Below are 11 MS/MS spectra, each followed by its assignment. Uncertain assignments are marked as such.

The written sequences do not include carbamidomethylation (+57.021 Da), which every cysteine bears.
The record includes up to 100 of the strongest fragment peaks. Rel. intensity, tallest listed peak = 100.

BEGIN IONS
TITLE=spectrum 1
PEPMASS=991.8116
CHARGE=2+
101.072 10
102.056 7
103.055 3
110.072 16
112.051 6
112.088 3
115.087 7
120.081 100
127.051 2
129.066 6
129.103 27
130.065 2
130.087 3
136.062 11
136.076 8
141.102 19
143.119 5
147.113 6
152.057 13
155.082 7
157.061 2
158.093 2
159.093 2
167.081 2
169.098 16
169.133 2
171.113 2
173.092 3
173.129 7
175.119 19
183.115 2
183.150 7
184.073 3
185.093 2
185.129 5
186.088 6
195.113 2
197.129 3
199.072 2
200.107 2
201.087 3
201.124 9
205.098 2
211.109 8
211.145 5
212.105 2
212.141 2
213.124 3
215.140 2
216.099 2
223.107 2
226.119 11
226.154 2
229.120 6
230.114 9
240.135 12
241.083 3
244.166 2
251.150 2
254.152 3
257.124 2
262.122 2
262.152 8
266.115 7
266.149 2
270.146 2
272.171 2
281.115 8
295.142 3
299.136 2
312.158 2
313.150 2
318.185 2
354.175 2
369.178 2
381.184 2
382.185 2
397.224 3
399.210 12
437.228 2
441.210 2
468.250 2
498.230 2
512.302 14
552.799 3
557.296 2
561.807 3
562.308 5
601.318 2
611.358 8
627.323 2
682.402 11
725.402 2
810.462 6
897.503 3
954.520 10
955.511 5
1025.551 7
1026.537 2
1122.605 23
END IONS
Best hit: no confident match

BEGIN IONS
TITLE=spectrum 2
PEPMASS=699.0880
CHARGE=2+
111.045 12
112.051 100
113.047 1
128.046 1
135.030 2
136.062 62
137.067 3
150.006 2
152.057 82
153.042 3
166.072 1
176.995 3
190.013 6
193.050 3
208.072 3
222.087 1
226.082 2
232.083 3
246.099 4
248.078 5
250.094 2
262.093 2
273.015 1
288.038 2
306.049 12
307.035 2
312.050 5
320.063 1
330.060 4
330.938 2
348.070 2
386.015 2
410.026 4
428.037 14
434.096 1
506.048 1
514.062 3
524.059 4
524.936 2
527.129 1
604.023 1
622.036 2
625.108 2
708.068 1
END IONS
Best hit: unidentified

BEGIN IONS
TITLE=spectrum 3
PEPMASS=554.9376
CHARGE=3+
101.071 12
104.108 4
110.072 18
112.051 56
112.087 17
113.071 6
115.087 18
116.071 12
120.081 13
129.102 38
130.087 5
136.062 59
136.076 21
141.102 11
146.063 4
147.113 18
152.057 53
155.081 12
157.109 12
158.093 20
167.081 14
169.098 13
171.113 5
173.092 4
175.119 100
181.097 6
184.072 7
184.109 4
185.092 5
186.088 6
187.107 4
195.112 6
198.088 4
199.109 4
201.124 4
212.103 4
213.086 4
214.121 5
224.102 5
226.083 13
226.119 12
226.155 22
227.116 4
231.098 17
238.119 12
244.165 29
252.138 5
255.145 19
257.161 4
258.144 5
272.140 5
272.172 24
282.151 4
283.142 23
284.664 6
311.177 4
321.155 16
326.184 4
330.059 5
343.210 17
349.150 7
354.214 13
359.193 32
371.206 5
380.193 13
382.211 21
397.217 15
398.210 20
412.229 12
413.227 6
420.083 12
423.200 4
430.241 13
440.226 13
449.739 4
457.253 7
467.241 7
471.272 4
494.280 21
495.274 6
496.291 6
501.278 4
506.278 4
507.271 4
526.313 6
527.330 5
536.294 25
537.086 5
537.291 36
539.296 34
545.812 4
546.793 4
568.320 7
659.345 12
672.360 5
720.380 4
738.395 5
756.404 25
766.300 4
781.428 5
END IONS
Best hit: SRGPS[Phospho]LASAPSAAPGTR, 0.55; SRGPSLAS[Phospho]APSAAPGTR, 0.30; S[Phospho]RGPSLASAPSAAPGTR, 0.05
The site of the modification is ambiguous.
Ions assigned (top candidate): 175.119 y1, 430.241 y4, 501.278 y5, 659.345 y7, 756.404 y8, 398.210 b4, 157.109 y1-18, 158.093 y1-17, 412.229 y4-18, 227.116 b2-17, 467.241 b5-98, 326.184 b7-98^2+, 738.395 b8-98, 112.087 imm R-17

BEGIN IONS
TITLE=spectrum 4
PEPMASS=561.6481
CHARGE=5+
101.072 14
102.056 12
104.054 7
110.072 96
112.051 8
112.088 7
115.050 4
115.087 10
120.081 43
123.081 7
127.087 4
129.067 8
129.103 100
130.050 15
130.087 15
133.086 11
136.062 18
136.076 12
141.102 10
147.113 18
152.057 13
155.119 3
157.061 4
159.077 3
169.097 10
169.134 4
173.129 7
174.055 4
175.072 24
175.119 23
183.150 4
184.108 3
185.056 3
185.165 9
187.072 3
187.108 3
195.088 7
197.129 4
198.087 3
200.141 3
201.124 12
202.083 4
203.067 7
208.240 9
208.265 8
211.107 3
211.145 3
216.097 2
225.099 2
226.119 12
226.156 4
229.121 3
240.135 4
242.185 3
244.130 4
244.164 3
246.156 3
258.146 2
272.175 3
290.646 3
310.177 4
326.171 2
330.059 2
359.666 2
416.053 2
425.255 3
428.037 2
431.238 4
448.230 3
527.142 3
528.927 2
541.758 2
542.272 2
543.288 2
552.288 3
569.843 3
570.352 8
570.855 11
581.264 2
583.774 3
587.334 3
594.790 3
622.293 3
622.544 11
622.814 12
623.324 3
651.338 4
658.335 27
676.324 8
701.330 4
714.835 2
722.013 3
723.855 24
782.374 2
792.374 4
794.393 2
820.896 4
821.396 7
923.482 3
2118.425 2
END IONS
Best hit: unassigned

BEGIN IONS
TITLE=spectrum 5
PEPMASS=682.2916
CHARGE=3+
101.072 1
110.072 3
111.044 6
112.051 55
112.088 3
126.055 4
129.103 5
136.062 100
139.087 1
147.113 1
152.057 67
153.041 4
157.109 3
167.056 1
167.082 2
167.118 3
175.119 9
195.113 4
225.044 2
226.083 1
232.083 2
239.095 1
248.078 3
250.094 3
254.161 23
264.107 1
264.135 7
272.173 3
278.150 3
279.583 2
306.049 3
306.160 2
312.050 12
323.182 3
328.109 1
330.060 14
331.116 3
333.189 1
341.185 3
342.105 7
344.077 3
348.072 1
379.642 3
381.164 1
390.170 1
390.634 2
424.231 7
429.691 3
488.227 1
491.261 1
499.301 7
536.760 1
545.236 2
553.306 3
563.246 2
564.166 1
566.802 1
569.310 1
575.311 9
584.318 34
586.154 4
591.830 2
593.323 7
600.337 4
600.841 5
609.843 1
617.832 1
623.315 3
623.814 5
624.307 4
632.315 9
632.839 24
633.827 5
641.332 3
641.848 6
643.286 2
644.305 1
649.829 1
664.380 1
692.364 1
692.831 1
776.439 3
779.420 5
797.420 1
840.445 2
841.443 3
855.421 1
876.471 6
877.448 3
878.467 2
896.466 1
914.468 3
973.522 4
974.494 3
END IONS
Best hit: unassigned

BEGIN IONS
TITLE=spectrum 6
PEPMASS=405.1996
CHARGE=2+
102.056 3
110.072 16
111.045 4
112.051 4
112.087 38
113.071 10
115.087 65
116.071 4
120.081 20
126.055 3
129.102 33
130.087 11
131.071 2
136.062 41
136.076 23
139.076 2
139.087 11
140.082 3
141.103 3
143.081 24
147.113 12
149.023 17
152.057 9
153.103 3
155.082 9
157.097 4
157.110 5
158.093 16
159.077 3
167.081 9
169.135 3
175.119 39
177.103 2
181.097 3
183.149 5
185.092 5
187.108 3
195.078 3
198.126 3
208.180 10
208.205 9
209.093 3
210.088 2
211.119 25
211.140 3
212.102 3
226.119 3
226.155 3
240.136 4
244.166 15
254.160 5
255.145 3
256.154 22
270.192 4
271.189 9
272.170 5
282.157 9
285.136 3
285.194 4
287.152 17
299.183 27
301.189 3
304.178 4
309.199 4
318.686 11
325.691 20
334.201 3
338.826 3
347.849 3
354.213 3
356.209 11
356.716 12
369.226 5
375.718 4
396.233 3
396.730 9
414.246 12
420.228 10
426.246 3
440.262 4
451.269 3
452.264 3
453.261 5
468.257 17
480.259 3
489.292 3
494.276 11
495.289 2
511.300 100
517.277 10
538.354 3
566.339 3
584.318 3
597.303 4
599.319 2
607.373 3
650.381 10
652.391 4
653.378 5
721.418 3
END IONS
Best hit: unassigned

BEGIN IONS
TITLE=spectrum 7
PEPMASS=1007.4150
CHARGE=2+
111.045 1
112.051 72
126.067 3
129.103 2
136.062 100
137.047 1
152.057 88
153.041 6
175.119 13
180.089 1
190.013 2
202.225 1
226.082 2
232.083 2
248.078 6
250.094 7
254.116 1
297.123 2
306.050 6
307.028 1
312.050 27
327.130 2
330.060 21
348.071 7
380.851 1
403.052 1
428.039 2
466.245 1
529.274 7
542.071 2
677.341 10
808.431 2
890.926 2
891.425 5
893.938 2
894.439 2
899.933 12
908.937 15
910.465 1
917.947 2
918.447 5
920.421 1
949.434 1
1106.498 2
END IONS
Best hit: VANGAAS[Phospho]QEGEGGEPNYQR, 0.55
Ions assigned: 175.119 y1, 466.245 y3, 677.341 y5, 920.421 y8, 1106.498 y10

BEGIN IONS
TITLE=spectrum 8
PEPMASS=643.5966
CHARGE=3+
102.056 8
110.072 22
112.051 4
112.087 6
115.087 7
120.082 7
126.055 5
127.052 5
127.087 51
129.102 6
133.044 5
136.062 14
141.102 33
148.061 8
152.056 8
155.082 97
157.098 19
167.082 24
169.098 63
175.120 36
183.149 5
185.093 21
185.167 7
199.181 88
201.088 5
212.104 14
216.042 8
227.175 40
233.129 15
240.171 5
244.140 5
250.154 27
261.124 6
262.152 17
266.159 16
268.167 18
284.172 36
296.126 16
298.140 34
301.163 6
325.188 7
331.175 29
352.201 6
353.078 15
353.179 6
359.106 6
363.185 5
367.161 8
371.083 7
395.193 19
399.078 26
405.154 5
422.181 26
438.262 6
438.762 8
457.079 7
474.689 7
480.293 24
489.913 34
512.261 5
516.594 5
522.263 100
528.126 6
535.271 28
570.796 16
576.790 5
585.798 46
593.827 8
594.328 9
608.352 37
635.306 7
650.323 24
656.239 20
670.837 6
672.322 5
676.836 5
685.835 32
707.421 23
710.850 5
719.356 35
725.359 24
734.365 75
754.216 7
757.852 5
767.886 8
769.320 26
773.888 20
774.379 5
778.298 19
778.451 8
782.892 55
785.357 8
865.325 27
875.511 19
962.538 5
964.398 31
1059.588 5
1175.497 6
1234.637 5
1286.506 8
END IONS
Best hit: none found

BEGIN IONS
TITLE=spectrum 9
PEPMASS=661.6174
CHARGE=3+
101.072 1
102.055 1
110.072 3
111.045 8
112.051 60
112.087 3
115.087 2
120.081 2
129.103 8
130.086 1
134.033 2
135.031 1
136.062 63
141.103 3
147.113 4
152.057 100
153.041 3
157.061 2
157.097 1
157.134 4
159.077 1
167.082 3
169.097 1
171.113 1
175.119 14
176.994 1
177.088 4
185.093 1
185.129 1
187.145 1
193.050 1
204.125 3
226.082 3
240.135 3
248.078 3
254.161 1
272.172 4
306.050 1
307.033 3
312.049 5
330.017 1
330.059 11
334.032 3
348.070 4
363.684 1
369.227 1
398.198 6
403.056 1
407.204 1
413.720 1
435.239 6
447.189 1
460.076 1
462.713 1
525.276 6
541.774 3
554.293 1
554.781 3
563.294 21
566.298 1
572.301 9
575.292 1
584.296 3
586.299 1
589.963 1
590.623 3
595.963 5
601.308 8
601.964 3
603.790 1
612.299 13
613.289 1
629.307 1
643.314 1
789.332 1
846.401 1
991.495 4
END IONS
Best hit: unidentified

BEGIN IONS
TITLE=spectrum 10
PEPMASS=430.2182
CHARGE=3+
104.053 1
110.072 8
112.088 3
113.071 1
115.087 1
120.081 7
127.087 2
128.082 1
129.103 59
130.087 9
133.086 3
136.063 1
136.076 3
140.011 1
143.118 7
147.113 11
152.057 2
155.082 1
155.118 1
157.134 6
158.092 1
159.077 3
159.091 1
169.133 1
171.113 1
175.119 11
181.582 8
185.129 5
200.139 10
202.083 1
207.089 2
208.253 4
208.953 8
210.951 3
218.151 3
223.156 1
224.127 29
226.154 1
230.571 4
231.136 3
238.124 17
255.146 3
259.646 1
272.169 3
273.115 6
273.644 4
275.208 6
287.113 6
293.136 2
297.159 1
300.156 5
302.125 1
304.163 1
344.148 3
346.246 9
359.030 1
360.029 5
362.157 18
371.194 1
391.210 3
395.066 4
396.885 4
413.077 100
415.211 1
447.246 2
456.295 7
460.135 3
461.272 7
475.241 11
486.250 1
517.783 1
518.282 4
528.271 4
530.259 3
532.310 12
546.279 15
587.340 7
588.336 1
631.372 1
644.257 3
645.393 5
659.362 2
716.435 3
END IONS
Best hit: unassigned

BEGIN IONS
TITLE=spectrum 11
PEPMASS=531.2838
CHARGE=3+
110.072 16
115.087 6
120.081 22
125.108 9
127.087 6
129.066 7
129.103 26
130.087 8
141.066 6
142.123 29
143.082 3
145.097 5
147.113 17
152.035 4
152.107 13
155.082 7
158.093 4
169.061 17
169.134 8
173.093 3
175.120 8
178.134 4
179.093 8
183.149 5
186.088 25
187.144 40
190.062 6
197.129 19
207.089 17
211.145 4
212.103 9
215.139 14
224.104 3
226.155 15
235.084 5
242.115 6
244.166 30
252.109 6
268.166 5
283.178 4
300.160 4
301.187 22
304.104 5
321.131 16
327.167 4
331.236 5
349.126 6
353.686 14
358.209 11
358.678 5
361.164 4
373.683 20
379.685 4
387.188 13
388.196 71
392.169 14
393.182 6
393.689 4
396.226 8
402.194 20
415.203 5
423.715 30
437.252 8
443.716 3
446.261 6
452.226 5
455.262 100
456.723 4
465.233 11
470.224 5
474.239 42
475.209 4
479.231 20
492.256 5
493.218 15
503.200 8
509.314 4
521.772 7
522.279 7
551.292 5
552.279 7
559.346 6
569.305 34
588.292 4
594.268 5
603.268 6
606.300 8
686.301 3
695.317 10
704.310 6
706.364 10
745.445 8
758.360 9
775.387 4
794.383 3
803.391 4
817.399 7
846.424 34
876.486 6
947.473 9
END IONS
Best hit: not identified

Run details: This one is from Neurospora crassa. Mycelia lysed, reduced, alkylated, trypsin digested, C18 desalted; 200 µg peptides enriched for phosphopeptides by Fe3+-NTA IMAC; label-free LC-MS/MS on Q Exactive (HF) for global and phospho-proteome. Proteins were subjected to digestion with trypsin.